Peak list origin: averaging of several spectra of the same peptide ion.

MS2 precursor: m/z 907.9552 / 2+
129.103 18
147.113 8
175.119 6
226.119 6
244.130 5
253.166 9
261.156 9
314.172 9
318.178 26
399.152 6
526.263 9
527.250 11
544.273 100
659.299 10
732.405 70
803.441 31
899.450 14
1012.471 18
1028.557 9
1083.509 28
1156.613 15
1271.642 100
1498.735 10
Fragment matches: 147.113: y1, 261.156: y2, 318.178: y3, 544.273: y5, 659.299: y6, 1012.471: y9, 1083.509: y10, 732.405: b6, 803.441: b7, 1028.557: b9, 1156.613: b10, 1271.642: b11, 129.103: y1-H2O, 244.130: y2-NH3, 526.263: y5-H2O, 527.250: y5-NH3, 253.166: b2-NH3, 899.450: parent-NH3²⁺, 226.119: PQ internal, 399.152: DPEG internal
Peptide call: LRYLADAPQQDPEGNK
Conf.: 0.99
Matched intensity: 95%
Backbone bonds with an ion: 8 of 15

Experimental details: Sample organism: Escherichia coli. The technique used to fragment the peptides was HCD.